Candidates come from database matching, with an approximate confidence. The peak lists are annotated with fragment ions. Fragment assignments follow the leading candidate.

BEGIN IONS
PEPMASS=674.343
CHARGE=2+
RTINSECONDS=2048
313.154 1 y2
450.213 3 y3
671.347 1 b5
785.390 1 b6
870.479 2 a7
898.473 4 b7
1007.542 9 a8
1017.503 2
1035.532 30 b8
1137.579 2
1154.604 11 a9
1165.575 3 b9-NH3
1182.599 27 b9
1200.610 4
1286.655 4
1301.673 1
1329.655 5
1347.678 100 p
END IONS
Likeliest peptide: REEQKNLHFF
Confidence in the match: 99%
Other candidates: none close
Formula: C61H90N18O17; Calculated mass: 1346.6731 Da; Matched intensity: 91%; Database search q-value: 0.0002; Source protein: Nuclear receptor-binding protein (NRBP1, Q9UHY1); Taxon: Homo sapiens

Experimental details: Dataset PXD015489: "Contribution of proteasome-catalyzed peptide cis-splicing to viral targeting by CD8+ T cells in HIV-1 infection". organism=Homo sapiens. Conditions of this sample: strain: C8166; material: T cell line cells; treatment: uninfected; extract: HLA class I-bound peptides (W6/32 immunoprecipitation). The samples were not digested with a protease. MS instrument: Orbitrap Fusion Lumos.